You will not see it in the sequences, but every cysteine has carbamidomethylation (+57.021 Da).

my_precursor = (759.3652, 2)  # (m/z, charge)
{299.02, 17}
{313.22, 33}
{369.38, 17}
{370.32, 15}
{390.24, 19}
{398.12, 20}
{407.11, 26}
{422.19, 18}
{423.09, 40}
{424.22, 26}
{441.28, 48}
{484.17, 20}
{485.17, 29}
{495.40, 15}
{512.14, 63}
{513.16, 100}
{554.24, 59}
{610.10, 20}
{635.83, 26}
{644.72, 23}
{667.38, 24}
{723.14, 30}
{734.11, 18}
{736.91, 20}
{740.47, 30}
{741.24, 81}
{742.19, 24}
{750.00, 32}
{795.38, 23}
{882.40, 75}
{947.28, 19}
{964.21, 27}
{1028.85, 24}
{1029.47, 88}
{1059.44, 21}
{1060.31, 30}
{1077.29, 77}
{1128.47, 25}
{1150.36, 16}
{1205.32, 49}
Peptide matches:
1. NDCVFSQLLQCK[Label:13C(6)] - confident
PTMs: a heavy SILAC label on K12; Molecular formula: C57[13C]6H102N18O21S2; Theoretical neutral mass: 1516.7110 Da; Backbone bonds with an ion: 9 of 11; From protein: Rabankyrin-5 (Ankfy1, Q810B6); Position in protein: 379-390; Residues whose order the peaks leave open: N1-D2, C11-K12
Identified fragments:
{299.02, 17} <?>
{313.22, 33} <y2>
{369.38, 17} <?>
{370.32, 15} <?>
{390.24, 19} <b3>
{398.12, 20} <y6^2>
{407.11, 26} <?>
{422.19, 18} <?>
{423.09, 40} <y3-H2O>
{424.22, 26} <?>
{441.28, 48} <y3>
{484.17, 20} <?>
{485.17, 29} <?>
{495.40, 15} <?>
{512.14, 63} <?>
{513.16, 100} <?>
{554.24, 59} <y4>
{610.10, 20} <?>
{635.83, 26} <y10-H2O^2 or b5>
{644.72, 23} <y10^2>
{667.38, 24} <y5>
{723.14, 30} <b6>
{734.11, 18} <?>
{736.91, 20} <?>
{740.47, 30} <?>
{741.24, 81} <?>
{742.19, 24} <?>
{750.00, 32} <precursor-H2O^2>
{795.38, 23} <y6>
{882.40, 75} <y7>
{947.28, 19} <b8-NH3>
{964.21, 27} <b8>
{1028.85, 24} <?>
{1029.47, 88} <y8>
{1059.44, 21} <b9-H2O>
{1060.31, 30} <b9-NH3>
{1077.29, 77} <b9>
{1128.47, 25} <y9>
{1150.36, 16} <?>
{1205.32, 49} <b10>

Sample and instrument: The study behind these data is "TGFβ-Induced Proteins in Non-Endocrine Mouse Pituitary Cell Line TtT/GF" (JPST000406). Sample species: Mus musculus. Recorded for this sample: strain: TtT/GF; material: cultured cells; silac mix: vehicle (light) and SB431542 TGFβ receptor I inhibitor (heavy); fraction: fraction 7. Digestion of the proteins employed trypsin. Tandem mass spectra were obtained on LTQ Orbitrap. Low-resolution MS/MS; allow 0.5 m/z on fragment masses.